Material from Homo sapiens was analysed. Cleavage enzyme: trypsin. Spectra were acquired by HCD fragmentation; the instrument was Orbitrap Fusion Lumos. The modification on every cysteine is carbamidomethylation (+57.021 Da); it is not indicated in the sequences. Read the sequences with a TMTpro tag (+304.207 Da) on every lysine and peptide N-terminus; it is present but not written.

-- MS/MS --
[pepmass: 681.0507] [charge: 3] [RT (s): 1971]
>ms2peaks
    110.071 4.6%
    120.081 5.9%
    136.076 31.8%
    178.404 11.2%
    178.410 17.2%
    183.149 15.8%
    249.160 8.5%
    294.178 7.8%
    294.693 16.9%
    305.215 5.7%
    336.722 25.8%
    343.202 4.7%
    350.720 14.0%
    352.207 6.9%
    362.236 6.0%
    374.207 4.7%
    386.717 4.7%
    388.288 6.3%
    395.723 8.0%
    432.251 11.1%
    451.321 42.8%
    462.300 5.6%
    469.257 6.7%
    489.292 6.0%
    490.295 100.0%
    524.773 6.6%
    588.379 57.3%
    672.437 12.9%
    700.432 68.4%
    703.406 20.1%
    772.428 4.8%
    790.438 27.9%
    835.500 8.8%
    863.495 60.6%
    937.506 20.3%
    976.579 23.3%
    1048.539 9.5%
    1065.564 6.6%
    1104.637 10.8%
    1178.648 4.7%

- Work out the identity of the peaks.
  451.321 y1; 588.379 y2; 294.693 y2^2; 703.406 y3; 352.207 y3^2; 790.438 y4; 395.723 y4^2; 937.506 y5; 469.257 y5^2; 1065.564 y6; 1178.648 y7; 362.236 b1; 490.295 b2; 700.432 b4; 863.495 b5; 976.579 b6; 1104.637 b7; 772.428 y4-H2O; 386.717 y4-H2O^2; 1048.539 y6-NH3; 524.773 y6-NH3^2; 462.300 a2; 672.437 a4; 835.500 a5; 374.207 internal PIY; 110.071 immonium H; 120.081 immonium F; 136.076 immonium Y; 305.215 cleaved tag

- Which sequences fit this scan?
  1. GQPIYIQFSN[Deamidated]HK, probability 0.99